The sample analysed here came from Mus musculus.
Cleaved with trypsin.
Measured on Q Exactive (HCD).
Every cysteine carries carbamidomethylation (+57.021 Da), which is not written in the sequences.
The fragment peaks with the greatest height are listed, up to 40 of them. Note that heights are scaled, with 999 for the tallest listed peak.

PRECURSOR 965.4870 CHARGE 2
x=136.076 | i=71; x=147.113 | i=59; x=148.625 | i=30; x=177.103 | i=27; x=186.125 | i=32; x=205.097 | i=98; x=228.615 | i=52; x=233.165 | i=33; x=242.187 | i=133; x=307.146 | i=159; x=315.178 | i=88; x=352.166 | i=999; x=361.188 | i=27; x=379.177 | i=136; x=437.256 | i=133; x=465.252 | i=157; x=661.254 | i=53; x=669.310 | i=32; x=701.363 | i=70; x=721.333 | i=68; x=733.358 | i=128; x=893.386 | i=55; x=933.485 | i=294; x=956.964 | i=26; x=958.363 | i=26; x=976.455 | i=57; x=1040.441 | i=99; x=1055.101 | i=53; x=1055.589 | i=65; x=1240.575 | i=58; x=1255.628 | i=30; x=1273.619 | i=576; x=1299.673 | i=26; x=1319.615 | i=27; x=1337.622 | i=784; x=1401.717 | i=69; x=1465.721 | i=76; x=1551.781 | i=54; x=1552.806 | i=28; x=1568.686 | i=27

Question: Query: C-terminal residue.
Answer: R (arginine).

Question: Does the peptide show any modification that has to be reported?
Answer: Yes, oxidation on M16.

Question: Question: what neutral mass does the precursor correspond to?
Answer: 1928.959 Da; that is (m/z − 1.00728) times 2.

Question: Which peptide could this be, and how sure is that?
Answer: GFFIKPTVFGDVQDGM(+15.99)R - fairly high, 90%

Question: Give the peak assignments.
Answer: 177.103 is a2 | 205.097 is b2 | 242.187 is IK internal | 315.178 is y3-CH4SO | 352.166 is b3 | 379.177 is y3 | 437.256 is b8-NH3 2+ | 465.252 is b4 | 669.310 is y12 2+ | 701.363 is y13-CH4SO 2+ | 721.333 is y6 | 733.358 is y13 2+ | 893.386 is y8 | 933.485 is precursor-CH4SO 2+ | 956.964 is precursor-NH3 2+ | 976.455 is y9-CH4SO | 1040.441 is y9 | 1240.575 is y11 | 1273.619 is y12-CH4SO | 1319.615 is y12-H2O | 1337.622 is y12 | 1401.717 is y13-CH4SO | 1465.721 is y13 | 1551.781 is b14

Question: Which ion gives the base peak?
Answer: That's b3 at m/z 352.166, in other words the first 3 residues (GFF), charge 1+.